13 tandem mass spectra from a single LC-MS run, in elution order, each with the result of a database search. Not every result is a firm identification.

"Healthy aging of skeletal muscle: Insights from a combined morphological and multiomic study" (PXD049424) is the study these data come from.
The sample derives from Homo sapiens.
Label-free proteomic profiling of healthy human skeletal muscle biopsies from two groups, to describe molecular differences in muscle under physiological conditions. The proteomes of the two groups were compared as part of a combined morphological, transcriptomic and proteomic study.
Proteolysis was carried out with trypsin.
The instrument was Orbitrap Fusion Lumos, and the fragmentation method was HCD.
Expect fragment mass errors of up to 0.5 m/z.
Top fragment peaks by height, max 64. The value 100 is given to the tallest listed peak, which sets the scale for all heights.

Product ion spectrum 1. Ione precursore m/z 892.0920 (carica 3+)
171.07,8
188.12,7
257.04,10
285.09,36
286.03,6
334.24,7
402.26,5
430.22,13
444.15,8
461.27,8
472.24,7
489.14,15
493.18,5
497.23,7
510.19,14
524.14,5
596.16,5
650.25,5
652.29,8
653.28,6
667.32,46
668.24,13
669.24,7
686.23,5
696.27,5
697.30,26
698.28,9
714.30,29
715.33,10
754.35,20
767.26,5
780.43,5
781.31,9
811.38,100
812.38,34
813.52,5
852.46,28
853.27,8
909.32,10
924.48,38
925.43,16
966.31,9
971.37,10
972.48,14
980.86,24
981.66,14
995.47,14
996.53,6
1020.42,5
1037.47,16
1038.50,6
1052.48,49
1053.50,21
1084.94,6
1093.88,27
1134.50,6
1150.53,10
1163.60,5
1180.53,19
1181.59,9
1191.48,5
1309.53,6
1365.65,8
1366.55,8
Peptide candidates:
  GFP(ox)GNPGAP(ox)GSP(ox)GPAGQQGAIGSP(ox)GPAGPR | 0.70
What each peak is:
y7^2	334.24
a5	461.27
b5-NH3	472.24
b5	489.14
y5	497.23
y7-NH3	650.25
y7	667.32
y7 M+1	668.24
b8-H2O	696.27
b8-NH3	697.30
b8-NH3 M+1	698.28
b8	714.30
b8 M+1	715.33
y8	754.35
y17^2	767.26
y9	811.38
y9 M+1	812.38
y19^2	852.46
y10	924.48
y10 M+1	925.43
b11	971.37
y22^2	980.86
y11	995.47
y11 M+1	996.53
y12	1052.48
y12 M+1	1053.50
y25^2	1093.88
y26^2	1150.53
y13-NH3	1163.60
y13	1180.53
y13 M+1	1181.59
b15	1309.53
y15	1365.65

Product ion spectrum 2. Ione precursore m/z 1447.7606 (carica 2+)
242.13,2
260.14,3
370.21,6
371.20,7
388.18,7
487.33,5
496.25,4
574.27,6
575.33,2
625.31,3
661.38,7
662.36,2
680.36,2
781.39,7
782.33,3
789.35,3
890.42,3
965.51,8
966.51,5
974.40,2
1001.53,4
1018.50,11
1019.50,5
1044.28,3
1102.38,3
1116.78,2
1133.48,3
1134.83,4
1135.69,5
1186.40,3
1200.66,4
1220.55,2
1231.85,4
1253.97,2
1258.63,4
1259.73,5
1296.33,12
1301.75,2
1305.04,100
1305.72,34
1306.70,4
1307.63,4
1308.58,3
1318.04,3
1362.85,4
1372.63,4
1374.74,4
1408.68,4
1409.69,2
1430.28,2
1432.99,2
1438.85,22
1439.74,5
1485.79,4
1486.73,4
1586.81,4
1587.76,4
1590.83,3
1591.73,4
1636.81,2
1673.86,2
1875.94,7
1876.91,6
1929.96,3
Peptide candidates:
  VADPIERPSPPVNLTSSDQ(deam)TQSSVQLK | 0.60
  VADPIERPSPPVNLTSSDQTQSSVQLK isolated at M+1 | 0.15
  VADPIERPSPPVN(deam)LTSSDQTQSSVQLK | 0.10
Deamidation and a 13C precursor both add about 1 Da.
Species: Homo sapiens
What each peak is for the leading candidate:
y2-H2O	242.13
y2	260.14
y3-H2O	370.21
y3-NH3	371.20
y3	388.18
y4	487.33
b5	496.25
y5	574.27
y5 M+1	575.33
b6	625.31
y6	661.38
y6 M+1	662.36
b7	781.39
b7 M+1	782.33
y7	789.35
y8	890.42
b9	965.51
b9 M+1	966.51
y9-H2O	1001.53
y9	1019.50
y21^2	1135.69
b12	1258.63
y24-H2O^2	1296.33
y24^2	1305.04
y12	1308.58
y25^2	1362.85
b13	1372.63
precursor-H2O^2	1438.85
b14	1485.79
b14 M+1	1486.73
b15	1586.81
b15 M+1	1587.76
y15	1636.81
b16	1673.86
b18	1875.94
b18 M+1	1876.91
y18	1929.96

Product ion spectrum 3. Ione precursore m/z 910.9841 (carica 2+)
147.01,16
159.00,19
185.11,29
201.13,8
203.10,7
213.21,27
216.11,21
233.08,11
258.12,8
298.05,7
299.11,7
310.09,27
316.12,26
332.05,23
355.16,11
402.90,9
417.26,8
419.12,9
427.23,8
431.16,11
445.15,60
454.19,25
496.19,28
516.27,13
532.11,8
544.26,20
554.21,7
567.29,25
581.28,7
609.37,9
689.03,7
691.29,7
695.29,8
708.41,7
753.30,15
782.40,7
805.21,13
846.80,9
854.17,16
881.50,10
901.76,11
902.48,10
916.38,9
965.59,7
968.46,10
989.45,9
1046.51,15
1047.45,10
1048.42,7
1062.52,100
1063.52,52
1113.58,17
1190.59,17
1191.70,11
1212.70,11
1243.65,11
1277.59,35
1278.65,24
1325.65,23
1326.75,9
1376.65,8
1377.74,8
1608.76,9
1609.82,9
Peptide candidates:
  LVCEVSKPGAEVIWYK | 0.99
Mass error: -0.3 ppm
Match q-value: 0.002
Species: Homo sapiens
What each peak is:
y1	147.01
imm. W	159.00
a2	185.11
b2	213.21
b3-H2O	298.05
y2	310.09
b3	316.12
b4-H2O	427.23
b4	445.15
y3	496.19
a5	516.27
b5	544.26
y4	609.37
y12^2	689.03
y5-NH3	691.29
y5	708.41
y13^2	753.30
precursor-H2O^2	901.76
y8	965.59
y9	1062.52
y9 M+1	1063.52
b11	1113.58
y10	1190.59
y10 M+1	1191.70
b12	1212.70
y11	1277.59
y11 M+1	1278.65
b13	1325.65
b13 M+1	1326.75
y12	1376.65
y14	1608.76
y14 M+1	1609.82

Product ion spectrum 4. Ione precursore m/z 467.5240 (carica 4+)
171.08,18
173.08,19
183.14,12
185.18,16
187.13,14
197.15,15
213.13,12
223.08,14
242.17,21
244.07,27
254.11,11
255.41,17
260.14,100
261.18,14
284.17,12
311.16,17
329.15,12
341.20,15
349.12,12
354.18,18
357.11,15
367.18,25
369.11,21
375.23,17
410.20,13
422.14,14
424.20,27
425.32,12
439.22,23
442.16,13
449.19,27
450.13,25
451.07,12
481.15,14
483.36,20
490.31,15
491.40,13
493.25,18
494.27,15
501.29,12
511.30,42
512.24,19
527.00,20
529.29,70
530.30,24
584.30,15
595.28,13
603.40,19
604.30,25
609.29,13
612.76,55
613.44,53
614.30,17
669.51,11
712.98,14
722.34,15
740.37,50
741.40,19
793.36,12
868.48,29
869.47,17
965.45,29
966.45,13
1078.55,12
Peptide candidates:
  KVLTSLGDAIKHLDDLK isolated at M+1 | 0.99
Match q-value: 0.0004
Species: Homo sapiens
What each peak is:
b3^2	171.08
y2-H2O	242.17
y2	260.14
b3	341.20
y3	375.23
y4	490.31
a5	501.29
b5-H2O	511.30
y9^2	527.00
b5	529.29
b5 M+1	530.30
y10^2	584.30
y5	603.40
y11^2	612.76
y12^2	669.51
y13^2	712.98
y6-H2O	722.34
y6	740.37
y6 M+1	741.40
y7	868.48

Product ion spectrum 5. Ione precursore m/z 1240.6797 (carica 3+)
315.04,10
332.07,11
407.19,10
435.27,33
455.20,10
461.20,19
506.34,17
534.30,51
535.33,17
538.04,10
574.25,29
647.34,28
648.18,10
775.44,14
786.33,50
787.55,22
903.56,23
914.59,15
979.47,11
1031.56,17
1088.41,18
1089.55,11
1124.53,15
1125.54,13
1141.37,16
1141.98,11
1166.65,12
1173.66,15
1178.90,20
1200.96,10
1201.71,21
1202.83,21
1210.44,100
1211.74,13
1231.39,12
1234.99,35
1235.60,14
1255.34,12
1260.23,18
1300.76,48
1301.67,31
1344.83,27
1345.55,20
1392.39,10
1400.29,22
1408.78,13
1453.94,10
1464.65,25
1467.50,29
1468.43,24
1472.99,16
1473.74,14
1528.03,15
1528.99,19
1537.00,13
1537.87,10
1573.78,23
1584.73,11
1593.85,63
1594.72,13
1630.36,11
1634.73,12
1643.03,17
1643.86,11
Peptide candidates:
  LALHVLQQQGLVPEHVESRPLYSPLQPDIEQGK isolated at M+1 | 0.60
  LALHVLQQQ(deam)GLVPEHVESRPLYSPLQPDIEQGK | 0.20
  LALHVLQQ(deam)QGLVPEHVESRPLYSPLQPDIEQGK | 0.05
Deamidation and a 13C precursor both add about 1 Da.
Species: Homo sapiens
What each peak is for the leading candidate:
y3	332.07
a4	407.19
b4	435.27
y4	461.20
a5	506.34
b5	534.30
b5 M+1	535.33
y5	574.25
b6	647.34
b6 M+1	648.18
b7	775.44
y7	786.33
b8	903.56
y16^2	914.59
y17^2	979.47
b9	1031.56
y10	1124.53
y10 M+1	1125.54
y30^3	1141.37
b11	1201.71
y32^3	1202.83
y21^2	1210.44
y11	1211.74
b12	1300.76
b12 M+1	1301.67
y24^2	1344.83
y25^2	1408.78
b26^2	1467.50
y26^2	1472.99
y27^2	1537.00
b28^2	1573.78
y14	1584.73
b29^2	1630.36
y29^2	1643.03

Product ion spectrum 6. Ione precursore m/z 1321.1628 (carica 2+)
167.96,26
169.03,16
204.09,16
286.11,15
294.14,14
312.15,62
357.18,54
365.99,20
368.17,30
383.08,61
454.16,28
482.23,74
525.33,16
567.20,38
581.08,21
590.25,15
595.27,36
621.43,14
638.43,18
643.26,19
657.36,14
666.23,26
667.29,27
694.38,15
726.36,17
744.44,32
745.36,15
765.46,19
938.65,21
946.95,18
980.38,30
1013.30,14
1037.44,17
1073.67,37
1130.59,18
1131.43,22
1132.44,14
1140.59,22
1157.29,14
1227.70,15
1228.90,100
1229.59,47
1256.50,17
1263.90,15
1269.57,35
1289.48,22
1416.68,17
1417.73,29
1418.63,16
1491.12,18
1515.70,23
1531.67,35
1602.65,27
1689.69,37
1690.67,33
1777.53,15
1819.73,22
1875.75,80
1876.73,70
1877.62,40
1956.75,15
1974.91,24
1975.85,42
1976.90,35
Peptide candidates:
  LAPVDAVVGESADFEC(cam)HVTGTQPIK isolated at M+1 | 0.99
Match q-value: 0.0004
Species: Homo sapiens
What each peak is:
y3	357.18
b6	567.20
y6	643.26
b7	666.23
y7-H2O	726.36
y7	744.44
y7 M+1	745.36
b8	765.46
y17^2	938.65
y9	980.38
y19^2	1037.44
y21^2	1130.59
y10	1140.59
y23^2	1228.90
y24^2	1263.90
y11	1269.57
y12	1416.68
y13	1531.67
y14	1602.65
y15	1689.69
y15 M+1	1690.67
y17	1875.75
y17 M+1	1876.73
y18-H2O	1956.75
y18	1974.91

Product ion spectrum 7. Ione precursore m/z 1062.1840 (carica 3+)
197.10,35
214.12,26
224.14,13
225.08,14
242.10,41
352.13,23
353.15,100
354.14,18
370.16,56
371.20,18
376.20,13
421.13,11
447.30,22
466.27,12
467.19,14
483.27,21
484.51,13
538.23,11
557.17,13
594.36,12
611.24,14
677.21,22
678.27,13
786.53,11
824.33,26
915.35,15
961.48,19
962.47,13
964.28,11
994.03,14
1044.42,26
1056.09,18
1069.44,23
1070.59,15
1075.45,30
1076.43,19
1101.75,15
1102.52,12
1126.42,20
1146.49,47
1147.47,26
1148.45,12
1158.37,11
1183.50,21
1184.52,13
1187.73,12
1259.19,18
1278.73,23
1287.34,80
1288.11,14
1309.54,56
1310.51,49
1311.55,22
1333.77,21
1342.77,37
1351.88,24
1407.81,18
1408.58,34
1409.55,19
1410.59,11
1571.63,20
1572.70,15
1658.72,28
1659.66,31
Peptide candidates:
  QLQLQGGSGLN(deam)TGSALSYVYANHFTEAGGSR | 0.75
  QLQLQGGSGLNTGSALSYVYANHFTEAGGSR isolated at M+1 | 0.15
Deamidation and a 13C precursor both add about 1 Da.
Species: Homo sapiens
What each peak is for the leading candidate:
a2	214.12
b2-H2O or y5^2	224.14
b2-NH3	225.08
b2	242.10
b3-H2O	352.13
b3-NH3	353.15
b3-NH3 M+1	354.14
b3	370.16
b3 M+1	371.20
y4	376.20
y5	447.30
b4-NH3	466.27
b4	483.27
y10^2	538.23
b5-NH3	594.36
b5	611.24
y7	677.21
y14^2	786.53
y8	824.33
y9	961.48
y9 M+1	962.47
y19^2	994.03
y20^2	1044.42
y10	1075.45
y10 M+1	1076.43
y11	1146.49
y11 M+1	1147.47
y22^2	1158.37
y25^2	1259.19
y26-H2O^2	1278.73
y26^2	1287.34
y12	1309.54
y12 M+1	1310.51
b14 or y27-H2O^2	1342.77
y27^2	1351.88
y13	1408.58
y13 M+1	1409.55
y14	1571.63
y14 M+1	1572.70
y15	1658.72
y15 M+1	1659.66

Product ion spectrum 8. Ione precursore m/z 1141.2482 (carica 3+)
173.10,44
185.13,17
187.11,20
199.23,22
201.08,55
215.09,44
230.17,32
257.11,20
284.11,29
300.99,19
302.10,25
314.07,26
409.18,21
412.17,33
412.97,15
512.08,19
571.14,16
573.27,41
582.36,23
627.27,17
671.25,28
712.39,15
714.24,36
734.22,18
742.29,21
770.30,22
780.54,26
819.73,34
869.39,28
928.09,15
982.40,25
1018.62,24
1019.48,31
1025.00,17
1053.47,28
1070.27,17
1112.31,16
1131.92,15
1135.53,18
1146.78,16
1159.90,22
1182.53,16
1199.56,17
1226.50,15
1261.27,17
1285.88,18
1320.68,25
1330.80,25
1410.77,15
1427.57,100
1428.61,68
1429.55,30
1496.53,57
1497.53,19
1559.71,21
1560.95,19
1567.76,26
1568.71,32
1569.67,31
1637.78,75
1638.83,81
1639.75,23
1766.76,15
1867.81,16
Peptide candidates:
  SLTQPITTEEVVIAATEPIPASC(cam)SGGTHPVMAR isolated at M+1 | 0.90
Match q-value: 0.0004
Species: Homo sapiens
What each peak is:
a2	173.10
b2	201.08
b3-H2O	284.11
b3	302.10
b4-H2O	412.17
y5	573.27
y14^2	714.24
y16^2	819.73
y27^3	928.09
b11-NH3	1182.53
b11	1199.56
y13	1330.80
y14	1427.57
y14 M+1	1428.61
y29^2	1496.53
y16	1637.78
y16 M+1	1638.83
y17	1766.76
y18	1867.81

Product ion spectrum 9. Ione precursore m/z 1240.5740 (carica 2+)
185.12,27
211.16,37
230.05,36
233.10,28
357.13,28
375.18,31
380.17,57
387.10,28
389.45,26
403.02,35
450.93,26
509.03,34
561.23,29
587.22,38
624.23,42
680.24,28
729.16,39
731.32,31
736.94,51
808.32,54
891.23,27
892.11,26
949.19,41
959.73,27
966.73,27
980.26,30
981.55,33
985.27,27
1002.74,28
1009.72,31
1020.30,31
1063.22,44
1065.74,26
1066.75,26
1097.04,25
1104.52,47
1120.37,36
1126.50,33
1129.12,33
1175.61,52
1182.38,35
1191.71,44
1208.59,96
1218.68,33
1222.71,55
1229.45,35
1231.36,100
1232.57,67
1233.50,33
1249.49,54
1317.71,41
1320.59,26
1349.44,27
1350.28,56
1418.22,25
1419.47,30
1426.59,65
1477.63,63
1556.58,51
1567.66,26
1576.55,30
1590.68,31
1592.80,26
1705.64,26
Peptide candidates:
  KMDADLSQLQTEVEEAVQEC(cam)R isolated at M+1 | 0.65
What each peak is:
b3-H2O	357.13
b3	375.18
b5	561.23
y7	891.23
b9-NH3	985.27
b9	1002.74
y8	1020.30
precursor-H2O^2	1231.36
y11	1349.44
y12	1477.63
y13	1590.68

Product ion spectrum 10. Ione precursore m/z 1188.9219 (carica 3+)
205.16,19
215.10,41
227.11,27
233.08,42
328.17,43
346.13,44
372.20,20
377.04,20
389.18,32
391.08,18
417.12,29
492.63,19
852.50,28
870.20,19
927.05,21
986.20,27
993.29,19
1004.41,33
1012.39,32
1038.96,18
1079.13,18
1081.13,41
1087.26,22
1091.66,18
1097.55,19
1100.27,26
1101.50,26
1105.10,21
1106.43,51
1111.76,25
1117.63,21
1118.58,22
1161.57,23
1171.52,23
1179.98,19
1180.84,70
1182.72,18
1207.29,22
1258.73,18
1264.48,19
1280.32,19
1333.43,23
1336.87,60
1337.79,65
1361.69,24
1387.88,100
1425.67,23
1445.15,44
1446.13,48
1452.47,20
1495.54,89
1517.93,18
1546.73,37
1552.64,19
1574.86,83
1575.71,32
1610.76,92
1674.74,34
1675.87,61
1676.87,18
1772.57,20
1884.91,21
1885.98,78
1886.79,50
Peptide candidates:
  MTIAGTTDTPTDVTHHPIPSEEDINFILN(deam)EVR | 0.20
  MTIAGTTDTPTDVTHHPIPSEEDINFILNEVR isolated at M+1 | 0.10
  MTIAGTTDTPTDVTHHPIPSEEDIN(deam)FILNEVR | 0.05
What each peak is for the leading candidate:
a2	205.16
b2-H2O	215.10
b2	233.08
b3-H2O	328.17
b3	346.13
a4	389.18
b4	417.12
y17^2	1012.39
y30^3	1111.76
y9	1118.58
y20^2	1180.84
b25^2	1337.79
y24^2	1387.88
y25^2	1445.15
y26^2	1495.54
y27^2	1546.73
y28^2	1574.86
y29^2	1610.76
y14	1675.87
y14 M+1	1676.87
y16	1885.98
y16 M+1	1886.79

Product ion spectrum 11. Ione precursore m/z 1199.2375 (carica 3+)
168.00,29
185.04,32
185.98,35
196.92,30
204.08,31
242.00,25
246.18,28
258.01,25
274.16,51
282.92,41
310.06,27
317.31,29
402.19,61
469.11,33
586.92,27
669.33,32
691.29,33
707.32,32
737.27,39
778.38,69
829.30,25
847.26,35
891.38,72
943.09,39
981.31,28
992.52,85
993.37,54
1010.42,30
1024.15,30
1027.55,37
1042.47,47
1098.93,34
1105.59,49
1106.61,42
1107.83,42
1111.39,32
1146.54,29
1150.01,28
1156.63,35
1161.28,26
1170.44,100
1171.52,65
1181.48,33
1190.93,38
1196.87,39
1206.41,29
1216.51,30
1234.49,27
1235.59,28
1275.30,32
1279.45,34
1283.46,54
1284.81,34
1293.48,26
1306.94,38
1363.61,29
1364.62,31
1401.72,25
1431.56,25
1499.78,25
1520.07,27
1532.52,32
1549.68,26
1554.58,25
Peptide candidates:
  GLIDHQTYLELSEQEC(cam)EWEEITISSSDGVVK isolated at M+1 | 0.80
  GLIDHQ(deam)TYLELSEQEC(cam)EWEEITISSSDGVVK | 0.05
Species: Homo sapiens
What each peak is for the leading candidate:
y2	246.18
y4	402.19
y7	691.29
y8	778.38
y9	891.38
y10	992.52
y10 M+1	993.37
y11	1105.59
y11 M+1	1106.61
y20^2	1156.63
b10	1170.44
b10 M+1	1171.52
b19^2	1181.48
y12-H2O	1216.51
y12	1234.49
b11	1283.46
b21-NH3^2 or b21-H2O^2	1293.48
y13	1363.61
y13 M+1	1364.62
b13	1499.78
y14	1549.68

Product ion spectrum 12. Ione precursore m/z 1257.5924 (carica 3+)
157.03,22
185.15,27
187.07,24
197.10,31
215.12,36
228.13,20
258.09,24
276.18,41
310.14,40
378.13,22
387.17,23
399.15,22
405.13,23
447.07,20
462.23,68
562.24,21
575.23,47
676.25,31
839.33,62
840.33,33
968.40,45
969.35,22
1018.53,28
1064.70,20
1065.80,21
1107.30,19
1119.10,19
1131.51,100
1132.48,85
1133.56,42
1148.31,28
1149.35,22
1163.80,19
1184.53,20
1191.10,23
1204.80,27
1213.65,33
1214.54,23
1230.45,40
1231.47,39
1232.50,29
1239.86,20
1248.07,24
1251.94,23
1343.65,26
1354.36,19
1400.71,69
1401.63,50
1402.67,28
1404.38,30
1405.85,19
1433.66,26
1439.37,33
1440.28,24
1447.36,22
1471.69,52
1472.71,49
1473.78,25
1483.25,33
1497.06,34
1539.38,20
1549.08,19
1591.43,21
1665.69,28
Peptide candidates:
  LTLACGGVALNSFDDLSPDCLGHAGLVYEYTLGEEK | 0.90
Mass error: -8.0 ppm
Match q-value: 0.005
Species: Homo sapiens
What each peak is:
a2	187.07
b2-H2O	197.10
b2	215.12
y2-H2O	258.09
y2	276.18
b3-H2O	310.14
y3-H2O	387.17
b4	399.15
y3	405.13
y4	462.23
y5	575.23
y6	676.25
y7	839.33
y7 M+1	840.33
y8	968.40
y8 M+1	969.35
y9	1131.51
y9 M+1	1132.48
y10	1230.45
y10 M+1	1231.47
precursor-H2O^3	1251.94
y11	1343.65
y12	1400.71
y12 M+1	1401.63
y13	1471.69
y13 M+1	1472.71
b30-H2O^2	1539.38
y15	1665.69

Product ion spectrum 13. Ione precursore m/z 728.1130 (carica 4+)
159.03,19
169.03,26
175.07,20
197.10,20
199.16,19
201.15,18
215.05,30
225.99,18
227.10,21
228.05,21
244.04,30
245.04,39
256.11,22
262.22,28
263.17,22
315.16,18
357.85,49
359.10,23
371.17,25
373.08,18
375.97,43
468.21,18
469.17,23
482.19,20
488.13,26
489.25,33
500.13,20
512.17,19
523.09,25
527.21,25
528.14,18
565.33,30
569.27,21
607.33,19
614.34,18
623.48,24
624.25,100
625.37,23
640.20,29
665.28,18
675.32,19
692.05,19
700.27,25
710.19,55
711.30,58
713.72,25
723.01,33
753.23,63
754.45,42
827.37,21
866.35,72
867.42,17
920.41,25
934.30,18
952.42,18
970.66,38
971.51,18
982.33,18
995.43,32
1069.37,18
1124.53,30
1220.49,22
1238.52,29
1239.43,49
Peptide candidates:
  ILAQTLTDGGVMDELINEELETFNSR isolated at M+1 | 0.98
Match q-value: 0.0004
Species: Homo sapiens
What each peak is:
y1	175.07
a2	199.16
b2	227.10
y2 or y4^2	262.22
y3	375.97
y4	523.09
b5	527.21
y5	624.25
y5 M+1	625.37
b6	640.20
b14^2	723.01
y6	753.23
y7	866.35
y7 M+1	867.42
y15^2	920.41
b10-H2O	952.42
y8	995.43
b11 or b20-H2O^2	1069.37
y9	1124.53
y10-H2O	1220.49
y10	1238.52